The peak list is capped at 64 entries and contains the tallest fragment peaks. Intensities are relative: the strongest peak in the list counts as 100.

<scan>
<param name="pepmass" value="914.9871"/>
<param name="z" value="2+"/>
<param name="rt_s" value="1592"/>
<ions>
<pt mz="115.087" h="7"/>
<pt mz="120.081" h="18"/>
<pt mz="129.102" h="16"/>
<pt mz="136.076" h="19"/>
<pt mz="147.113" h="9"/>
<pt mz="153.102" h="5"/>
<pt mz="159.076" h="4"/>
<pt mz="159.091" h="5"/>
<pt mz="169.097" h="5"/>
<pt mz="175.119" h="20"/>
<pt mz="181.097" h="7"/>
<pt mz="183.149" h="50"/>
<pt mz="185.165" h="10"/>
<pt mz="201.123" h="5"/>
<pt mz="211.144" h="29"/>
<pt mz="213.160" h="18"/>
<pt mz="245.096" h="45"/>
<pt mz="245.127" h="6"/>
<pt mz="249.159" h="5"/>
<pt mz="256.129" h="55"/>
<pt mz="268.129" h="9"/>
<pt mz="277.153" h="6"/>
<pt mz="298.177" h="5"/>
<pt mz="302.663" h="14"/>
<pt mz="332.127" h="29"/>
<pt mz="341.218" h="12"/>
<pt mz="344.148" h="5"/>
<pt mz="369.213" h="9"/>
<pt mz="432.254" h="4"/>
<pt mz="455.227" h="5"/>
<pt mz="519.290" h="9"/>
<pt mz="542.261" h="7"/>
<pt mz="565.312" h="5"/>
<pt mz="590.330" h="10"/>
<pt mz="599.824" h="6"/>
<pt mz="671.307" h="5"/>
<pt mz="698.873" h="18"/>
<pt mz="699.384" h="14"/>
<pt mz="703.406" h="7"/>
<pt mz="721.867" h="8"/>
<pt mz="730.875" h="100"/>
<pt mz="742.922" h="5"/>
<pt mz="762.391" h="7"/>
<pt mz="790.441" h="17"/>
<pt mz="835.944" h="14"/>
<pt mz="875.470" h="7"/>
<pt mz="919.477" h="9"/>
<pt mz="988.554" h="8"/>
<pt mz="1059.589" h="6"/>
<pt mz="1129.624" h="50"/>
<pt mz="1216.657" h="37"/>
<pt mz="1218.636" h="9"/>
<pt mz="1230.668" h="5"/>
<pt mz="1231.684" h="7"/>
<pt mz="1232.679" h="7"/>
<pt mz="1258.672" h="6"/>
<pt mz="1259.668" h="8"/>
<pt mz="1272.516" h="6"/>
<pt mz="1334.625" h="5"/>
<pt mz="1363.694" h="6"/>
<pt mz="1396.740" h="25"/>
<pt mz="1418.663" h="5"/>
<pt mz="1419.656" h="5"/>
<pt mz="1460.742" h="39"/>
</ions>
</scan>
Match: SAPLPM[Oxidation]SPLESLASSAVR (confidence 75%); SAPIPM[Oxidation]SPLESLASSAVR (confidence 15%)
Fragment matches (first sequence): [(159.076, "b2"), (169.097, "AP internal"), (175.119, "y1"), (183.149, "PL-CO internal"), (201.123, "SL internal"), (211.144, "PL internal"), (245.096, "PM[Oxidation] internal"), (256.129, "b3"), (298.177, "SPL internal"), (332.127, "PM[Oxidation]S internal"), (341.218, "a4"), (369.213, "b4"), (432.254, "y4"), (519.290, "y5"), (542.261, "PLPM[Oxidation]S internal"), (565.312, "y11++"), (590.330, "y6"), (599.824, "y12-H2O++"), (671.307, "PM[Oxidation]SPLE internal"), (698.873, "y14-CH4SO++"), (703.406, "y7"), (721.867, "y14-H2O++"), (730.875, "y14++"), (790.441, "y8"), (835.944, "y16++"), (919.477, "y9"), (1129.624, "y11"), (1216.657, "y12"), (1363.694, "y13"), (1396.740, "y14-CH4SO"), (1460.742, "y14")]

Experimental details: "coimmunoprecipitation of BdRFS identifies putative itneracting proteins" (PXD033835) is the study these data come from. The sample is from Brachypodium distachyon. The study looks for proteins that interact with the Brachypodium distachyon Regulator of Stress and Flowering protein (BdRFS) in healthy leaf tissue. An N-terminally His-SUMO-tagged BdRFS, truncated by its first 45 residues to make it soluble, was used as bait for co-immunoprecipitation, and the eluted proteins were identified by LC-MS/MS. Conditions of this sample: material: leaf; health: healthy; extract: co-immunoprecipitation eluate, in-gel trypsin digest. Enzyme: trypsin. For these measurements the instrument was Q Exactive HF and fragmentation was done by HCD.